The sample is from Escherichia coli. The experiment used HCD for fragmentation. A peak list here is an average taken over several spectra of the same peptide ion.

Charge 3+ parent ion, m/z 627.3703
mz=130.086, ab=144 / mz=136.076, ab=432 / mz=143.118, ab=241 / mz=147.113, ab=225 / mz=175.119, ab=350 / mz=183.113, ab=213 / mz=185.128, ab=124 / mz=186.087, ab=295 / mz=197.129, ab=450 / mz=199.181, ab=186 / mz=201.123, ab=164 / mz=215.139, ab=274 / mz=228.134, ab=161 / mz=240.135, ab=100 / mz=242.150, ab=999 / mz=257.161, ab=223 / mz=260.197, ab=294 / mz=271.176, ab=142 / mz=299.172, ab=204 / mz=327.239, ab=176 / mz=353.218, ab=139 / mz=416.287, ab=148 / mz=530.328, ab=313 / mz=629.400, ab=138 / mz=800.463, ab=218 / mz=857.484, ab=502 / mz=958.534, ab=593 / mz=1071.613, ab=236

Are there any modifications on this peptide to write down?
No, none to report.

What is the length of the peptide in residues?
Number of residues: 21.

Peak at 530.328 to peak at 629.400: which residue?
Here the gap is 99.072, a match for valine (V) with its residue mass of 99.068.

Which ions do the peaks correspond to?
* 147.113 = y1 +K
* 260.197 = y2 +L
* 416.287 = y4 +GV
* 530.328 = y5 +N
* 629.400 = y6 +V
* 800.463 = y8 +NG
* 857.484 = y9 +G
* 958.534 = y10 +T
* 1071.613 = y11 +L
* 242.150 = b3 +GAL
* 130.086 = y1-NH3
* 185.128 = internal AL
* 186.087 = internal GAG
* 197.129 = internal LT-H2O
* 215.139 = internal LT
* 228.134 = internal AGV
* 299.172 = internal LGAG

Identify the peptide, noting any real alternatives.
GALLGAGVGLLTGNGVNGVLK (confidence 99%)

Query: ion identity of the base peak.
The identity of the m/z 242.150 peak is b3: the first 3 residues (GAL), charge 1+.

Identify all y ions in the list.
y1, y2, y4, y5, y6, y8, y9, y10 and y11.

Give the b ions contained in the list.
b3.

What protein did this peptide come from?
UPF0757 protein YmgG (ymgG, Q7DFV3), residues 30 to 50.